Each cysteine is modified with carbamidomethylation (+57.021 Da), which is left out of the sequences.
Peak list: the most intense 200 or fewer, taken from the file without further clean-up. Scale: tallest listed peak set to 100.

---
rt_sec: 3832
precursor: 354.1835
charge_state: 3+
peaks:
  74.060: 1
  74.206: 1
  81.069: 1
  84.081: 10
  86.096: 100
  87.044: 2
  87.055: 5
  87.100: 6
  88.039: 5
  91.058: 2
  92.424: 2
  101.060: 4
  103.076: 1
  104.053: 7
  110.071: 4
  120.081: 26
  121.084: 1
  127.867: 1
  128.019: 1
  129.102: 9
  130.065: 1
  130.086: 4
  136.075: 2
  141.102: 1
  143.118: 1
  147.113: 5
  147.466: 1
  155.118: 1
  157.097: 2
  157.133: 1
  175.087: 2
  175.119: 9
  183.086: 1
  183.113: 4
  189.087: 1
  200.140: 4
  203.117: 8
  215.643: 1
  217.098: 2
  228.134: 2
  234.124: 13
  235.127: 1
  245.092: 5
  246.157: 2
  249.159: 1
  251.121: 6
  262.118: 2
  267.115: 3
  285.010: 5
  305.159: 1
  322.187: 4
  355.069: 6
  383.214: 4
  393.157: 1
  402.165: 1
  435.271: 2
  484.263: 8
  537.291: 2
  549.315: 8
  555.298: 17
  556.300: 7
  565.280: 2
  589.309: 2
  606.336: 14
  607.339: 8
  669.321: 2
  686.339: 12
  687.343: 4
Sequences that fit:
  INFMATHAR: 99%
Monoisotopic mass: 1059.5284 Da
Explained intensity: 62%
Protein: 3,4-dihydroxy-2-butanone 4-phosphate synthase (ribB, O25484)
Species: Helicobacter pylori
Stretches of unproven order: I1-N2
Explained peaks: 86.096 = immonium L/I | 120.081 = immonium F | 555.298 = y(5) | 234.124 = y(4)-NH3²⁺ | 686.339 = y(6) | 175.119 = y(1) | 484.263 = y(4) | 104.053 = immonium M | 556.300 = y(5) M+1 | 87.100 = immonium L/I M+1 | 87.055 = immonium N | 110.071 = immonium H | 383.214 = y(3) | 687.343 = y(6) M+1 | 200.140 = a(2) | 262.118 = NF internal | 669.321 = y(6)-NH3 | 228.134 = b(2) | 537.291 = y(5)-H2O | 246.157 = y(2) | 121.084 = immonium F M+1 | 393.157 = NFM internal | 74.060 = immonium T

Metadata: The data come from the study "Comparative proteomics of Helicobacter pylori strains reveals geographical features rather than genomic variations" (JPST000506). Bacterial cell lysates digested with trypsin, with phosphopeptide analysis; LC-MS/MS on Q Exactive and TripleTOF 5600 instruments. Experimental condition: organism: Helicobacter pylori. For digestion, trypsin was used.